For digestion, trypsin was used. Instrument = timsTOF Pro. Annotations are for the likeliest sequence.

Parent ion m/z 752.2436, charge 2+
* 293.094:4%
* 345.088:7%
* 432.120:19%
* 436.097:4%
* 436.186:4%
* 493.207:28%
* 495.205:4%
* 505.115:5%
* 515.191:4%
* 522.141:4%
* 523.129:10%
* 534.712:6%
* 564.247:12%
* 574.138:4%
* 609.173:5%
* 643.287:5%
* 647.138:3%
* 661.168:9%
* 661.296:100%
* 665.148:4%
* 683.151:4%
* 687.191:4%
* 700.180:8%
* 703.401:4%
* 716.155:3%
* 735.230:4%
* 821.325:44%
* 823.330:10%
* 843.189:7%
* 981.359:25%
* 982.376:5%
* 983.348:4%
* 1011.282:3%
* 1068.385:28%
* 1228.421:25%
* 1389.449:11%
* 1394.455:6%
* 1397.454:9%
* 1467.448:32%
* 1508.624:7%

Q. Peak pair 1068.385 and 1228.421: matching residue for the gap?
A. Gap 160.036: cysteine (C) with carbamidomethylation, residue mass 160.031.

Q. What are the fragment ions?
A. y3+ +C(cam)EK 436.19, y4+ +G 493.21, y5+ +A 564.25, y6+ +P 661.30, y7+ +C(cam) 821.33, y8+ +C(cam) 981.36, y9+ +S 1068.39, y10+ +C(cam) 1228.42, b3+ +(fo)-SC(cam)C(cam) 436.10, b4+ +S 523.13, b5+ +C(cam) 683.15, b6+ +C(cam) 843.19, b8+ +PA 1011.28, y6-H2O+ 643.29, b4-H2O+ 505.12, b5-H2O+ 665.15, int PAGC(cam)E 515.19

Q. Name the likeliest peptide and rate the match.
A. (fo)-SC(cam)C(cam)SC(cam)C(cam)PAGC(cam)EK
Assignment confidence: 85%

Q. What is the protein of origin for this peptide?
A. Metallothionein-3 (Mt3, P28184), residues 33 to 44.